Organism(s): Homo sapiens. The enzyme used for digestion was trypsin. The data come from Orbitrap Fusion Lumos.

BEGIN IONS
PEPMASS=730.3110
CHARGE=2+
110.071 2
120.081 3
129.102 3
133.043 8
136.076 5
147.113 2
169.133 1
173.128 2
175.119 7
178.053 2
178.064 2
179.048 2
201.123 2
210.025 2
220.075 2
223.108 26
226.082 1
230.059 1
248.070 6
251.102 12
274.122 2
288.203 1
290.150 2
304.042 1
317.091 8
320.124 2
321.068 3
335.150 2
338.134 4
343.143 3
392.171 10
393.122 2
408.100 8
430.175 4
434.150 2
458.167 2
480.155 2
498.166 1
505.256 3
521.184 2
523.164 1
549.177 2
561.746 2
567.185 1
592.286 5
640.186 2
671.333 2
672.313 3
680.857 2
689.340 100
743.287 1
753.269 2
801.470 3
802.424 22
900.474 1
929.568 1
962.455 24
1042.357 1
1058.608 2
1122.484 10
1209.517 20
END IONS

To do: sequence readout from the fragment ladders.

The precursor ion at m/z 730.3110 carries charge 2+, so its neutral mass is 1458.607 Da.

The y series goes from the C-terminus, and its starting value is water plus a proton (19.018):
y1 175.119: +156.101 = R
y2 335.150: +160.031 = C(+57.02)
y3 392.171: +57.021 = G
y4 505.256: +113.085 = L/I
y5 592.286: +87.030 = S
y6 689.340: +97.054 = P
y7 802.424: +113.084 = L/I
y8 962.455: +160.031 = C(+57.02)
y9 1122.484: +160.029 = C(+57.02)
y10 1209.517: +87.033 = S
From the final y ion to the full peptide (MH+): 250.10 = perhaps S + Y (order unknown)

b ladder as read from the N-terminus, with a proton (1.007) as the base:
b2 251.102: +250.095 = perhaps S + Y (order unknown)
b3 338.134: +87.032 = S
b4 498.166: +160.032 = C(+57.02)

Reading, N- to C-terminus: [250.095 Da]SC(+57.02)C(+57.02)LPSLGC(+57.02)R (unresolved stretches are given as masses). L is written for L/I.

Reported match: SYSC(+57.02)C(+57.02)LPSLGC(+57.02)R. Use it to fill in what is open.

250.095 = SY (calculated 250.095)
Its calculated mass is 1458.605 Da, and the precursor gives 1458.607.

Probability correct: 99%
Labelled peaks:
  689.34 y6
  223.11 a2
  962.46 y8
  802.42 y7
  1209.52 y10
  251.10 b2
  392.17 y3
  1122.48 y9
  133.04 C(cam) immonium
  408.10 internal SC(+57.02)C(+57.02)
  175.12 y1
  248.07 internal SC(+57.02)
  592.29 y5
  136.08 Y immonium
  338.13 b3
  321.07 internal C(+57.02)C(+57.02)
  505.26 y4
  672.31 y6-NH3
  320.12 b3-H2O
  434.15 internal C(+57.02)C(+57.02)L
  480.16 b4-H2O
  521.18 internal SC(+57.02)C(+57.02)L
  274.12 internal C(+57.02)L
  201.12 internal SL
  561.75 y9++
  220.08 internal SC(+57.02)-CO
  640.19 b5-H2O
  335.15 y2
  173.13 internal SL-CO
  753.27 b6-H2O
  671.33 y6-H2O
  230.06 internal SC(+57.02)-H2O
  498.17 b4